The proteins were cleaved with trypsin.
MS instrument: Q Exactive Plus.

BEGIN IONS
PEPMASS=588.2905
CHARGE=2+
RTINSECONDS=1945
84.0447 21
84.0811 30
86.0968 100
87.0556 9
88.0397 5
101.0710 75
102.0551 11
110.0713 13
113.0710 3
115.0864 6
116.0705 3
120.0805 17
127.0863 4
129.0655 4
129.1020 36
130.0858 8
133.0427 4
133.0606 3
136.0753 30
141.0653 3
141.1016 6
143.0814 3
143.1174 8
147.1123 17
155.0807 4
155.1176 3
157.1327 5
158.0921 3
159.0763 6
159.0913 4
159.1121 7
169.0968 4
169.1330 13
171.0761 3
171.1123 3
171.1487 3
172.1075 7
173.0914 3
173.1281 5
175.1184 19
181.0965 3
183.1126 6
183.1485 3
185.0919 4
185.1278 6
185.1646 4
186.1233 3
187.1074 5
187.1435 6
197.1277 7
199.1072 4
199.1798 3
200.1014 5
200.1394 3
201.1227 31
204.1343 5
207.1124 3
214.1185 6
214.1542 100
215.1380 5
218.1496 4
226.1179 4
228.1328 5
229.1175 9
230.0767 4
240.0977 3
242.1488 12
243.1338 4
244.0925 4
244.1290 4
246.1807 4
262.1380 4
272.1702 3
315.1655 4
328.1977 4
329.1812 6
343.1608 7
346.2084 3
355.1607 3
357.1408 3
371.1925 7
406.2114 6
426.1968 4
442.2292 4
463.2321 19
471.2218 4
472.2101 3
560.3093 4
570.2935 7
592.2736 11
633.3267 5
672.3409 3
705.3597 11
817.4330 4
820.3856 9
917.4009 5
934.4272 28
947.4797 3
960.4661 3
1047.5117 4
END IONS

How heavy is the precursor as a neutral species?
Using (m/z − 1.00728) × 2, the mass is 1174.566 Da.

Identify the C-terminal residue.
K (lysine).

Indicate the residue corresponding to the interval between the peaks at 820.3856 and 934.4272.
Difference 114.0416, in line with asparagine (N) (residue mass 114.0429).

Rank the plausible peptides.
[Carbamidomethyl]-ALNDLEGC[Carbamidomethyl]VK
Confidence: 0.85

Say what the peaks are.
86.0968: imm. L/I
214.1542: a2
101.0710: a1
129.1020: y1-H2O
201.1227: internal DL-CO
84.0811: imm. K-NH3
934.4272: y8
84.0447: imm. E-H2O
463.2321: y4
147.1123: y1
242.1488: b2
102.0551: imm. E
592.2736: y5
705.3597: y6
229.1175: internal DL
820.3856: y7
87.0556: imm. N
130.0858: y1-NH3
343.1608: internal LND
406.2114: y3
215.1380: internal LE-CO
228.1328: internal LN
917.4009: y8-NH3
88.0397: imm. D
129.0655: b1
243.1338: internal LE
471.2218: b4
133.0427: imm. C(cam)
328.1977: a3
246.1807: y2
1047.5117: y9
230.0767: internal ND
200.1394: internal LN-CO

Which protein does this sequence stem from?
Uncharacterized protein (PTTT1_LOCUS17549, A0A8J9X3T6), residues 86 to 95.

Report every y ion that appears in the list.
y1, y2, y3, y4, y5, y6, y7, y8 and y9.

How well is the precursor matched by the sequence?
From the calculated m/z, 588.2899, an error of +1.0 ppm follows.

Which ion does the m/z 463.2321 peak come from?
For m/z 463.2321, the assignment is y4: the last 4 residues (GCVK), charge 1+.